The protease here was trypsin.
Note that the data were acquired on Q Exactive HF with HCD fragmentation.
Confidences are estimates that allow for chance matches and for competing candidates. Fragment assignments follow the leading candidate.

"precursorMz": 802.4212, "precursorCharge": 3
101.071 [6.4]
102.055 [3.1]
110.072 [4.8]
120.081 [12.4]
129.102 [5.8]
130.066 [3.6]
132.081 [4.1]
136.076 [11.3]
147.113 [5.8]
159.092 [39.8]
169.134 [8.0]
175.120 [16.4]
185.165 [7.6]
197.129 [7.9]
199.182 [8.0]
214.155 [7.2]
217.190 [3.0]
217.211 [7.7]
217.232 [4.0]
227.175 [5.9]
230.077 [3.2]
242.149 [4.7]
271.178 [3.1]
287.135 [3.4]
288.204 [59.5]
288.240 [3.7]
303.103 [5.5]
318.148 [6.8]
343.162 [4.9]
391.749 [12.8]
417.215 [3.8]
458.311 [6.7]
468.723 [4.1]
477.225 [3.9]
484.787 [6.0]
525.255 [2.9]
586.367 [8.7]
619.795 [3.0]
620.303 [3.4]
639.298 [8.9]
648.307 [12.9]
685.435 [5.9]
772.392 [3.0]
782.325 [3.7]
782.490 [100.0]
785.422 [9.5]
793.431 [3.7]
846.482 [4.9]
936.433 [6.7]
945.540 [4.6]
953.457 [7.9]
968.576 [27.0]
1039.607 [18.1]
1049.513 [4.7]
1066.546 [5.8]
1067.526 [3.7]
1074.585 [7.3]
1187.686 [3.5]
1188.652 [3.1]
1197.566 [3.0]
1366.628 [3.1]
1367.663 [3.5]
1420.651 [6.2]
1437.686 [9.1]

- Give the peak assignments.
  a1+ (101.071), imm E (102.055), imm H (110.072), imm W (159.092), PV-CO internal (169.134), y1+ (175.120), PV internal (197.129), LI-CO internal (199.182), a2+ (214.155), LI internal (227.175), GDG internal (230.077), b2+ (242.149), y2-NH3+ (271.178), y2+ (288.204), TIC internal (318.148), LGDG internal (343.162), y7++ (391.749), y4+ (458.311), b9-NH3++ (468.723), b9++ (477.225), y8++ (484.787), b10-NH3++ (525.255), y5+ (586.367), b12++ (619.795), b13-H2O++ (639.298), b13++ (648.307), y6+ (685.435), y7+ (782.490), b9-NH3+ (936.433), b9+ (953.457), y8+ (968.576), y9+ (1039.607), b10-NH3+ (1049.513), b10+ (1066.546), b14+ (1366.628), b15-NH3+ (1420.651), b15+ (1437.686)

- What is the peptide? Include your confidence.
  QIEGHTICALGDGAAWPVQGLIR - 99%

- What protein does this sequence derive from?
  NADH dehydrogenase [ubiquinone] flavoprotein 1, mitochondrial (NDUFV1, P49821), residues 418 to 440.

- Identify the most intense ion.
  m/z 782.490 is assigned as y7+, that is, the last 7 residues (PVQGLIR), charge 1+.

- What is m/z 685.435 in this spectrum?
  The signal at m/z 685.435 corresponds to y6+, namely the last 6 residues (VQGLIR), charge 1+.

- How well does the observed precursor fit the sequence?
  The deviation from the calculated m/z of 802.4180 is +4.0 ppm.